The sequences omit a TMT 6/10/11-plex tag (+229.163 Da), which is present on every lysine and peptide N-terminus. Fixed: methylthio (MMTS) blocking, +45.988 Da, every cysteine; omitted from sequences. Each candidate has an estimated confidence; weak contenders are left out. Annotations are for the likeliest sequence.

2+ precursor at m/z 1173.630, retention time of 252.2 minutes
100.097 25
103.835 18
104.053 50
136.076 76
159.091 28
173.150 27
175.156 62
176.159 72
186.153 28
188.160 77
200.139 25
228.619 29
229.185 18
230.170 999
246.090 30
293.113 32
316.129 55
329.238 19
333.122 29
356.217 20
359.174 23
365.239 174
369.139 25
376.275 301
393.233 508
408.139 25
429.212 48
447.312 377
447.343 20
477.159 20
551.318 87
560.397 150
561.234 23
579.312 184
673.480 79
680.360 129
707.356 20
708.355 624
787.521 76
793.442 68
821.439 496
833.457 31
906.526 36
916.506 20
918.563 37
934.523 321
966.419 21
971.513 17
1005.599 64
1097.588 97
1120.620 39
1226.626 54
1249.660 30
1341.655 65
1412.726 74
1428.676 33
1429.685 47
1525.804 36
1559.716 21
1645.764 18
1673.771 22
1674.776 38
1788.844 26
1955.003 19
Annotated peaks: 104.053 -> imm(M), 136.076 -> imm(Y), 159.091 -> imm(W), 230.170 -> whole tag, 246.090 -> MN internal, 293.113 -> YE internal, 316.129 -> WE internal, 333.122 -> SMN internal, 356.217 -> ELI internal, 359.174 -> MNL internal, 365.239 -> a1, 376.275 -> y1, 393.233 -> b1, 408.139 -> YED internal, 429.212 -> WEL internal, 447.312 -> y2, 551.318 -> a2, 560.397 -> y3, 579.312 -> b2, 673.480 -> y4, 680.360 -> a3, 708.355 -> b3, 787.521 -> y5, 793.442 -> a4, 821.439 -> b4, 906.526 -> a5, 916.506 -> b5-H2O, 918.563 -> y6, 934.523 -> b5, 1005.599 -> y7, 1097.588 -> b6, 1120.620 -> y8, 1226.626 -> b7, 1249.660 -> y9, 1341.655 -> b8, 1412.726 -> y10, 1428.676 -> b9, 1429.685 -> b9 isotope, 1525.804 -> y11, 1559.716 -> b10, 1645.764 -> a11, 1673.771 -> b11, 1674.776 -> b11 isotope
Possible identities:
1. YWELIYEDSMNLIAK (0.99)
PTMs: only the fixed ones | Monoisotopic mass: 2345.2383 Da | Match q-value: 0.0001 | Protein match: Citrate synthase (CS, A0A5F9DU85) | Location: 194-208 | Taxon: Oryctolagus cuniculus | Observed mass: 2345.245 Da

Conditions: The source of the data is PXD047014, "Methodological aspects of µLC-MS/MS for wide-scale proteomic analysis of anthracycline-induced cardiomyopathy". The material is from Oryctolagus cuniculus. The study tests whether microflow LC-MS/MS can replace nanoflow LC-MS/MS for deep TMT-based proteomics, applied to rabbit left ventricular myocardium from severe daunorubicin-induced cardiomyopathy. Three daunorubicin-treated and three saline control rabbits were TMT-labelled, pooled, and analysed after 1D or 2D (high-pH fractionation) separation. Experimental condition: strain: New Zealand White; material: left ventricular myocardium; tmt channels: daunorubicin-treated and saline control, 3 animals each. enzyme=trypsin. Precursors were fragmented using HCD; instrument: Q Exactive.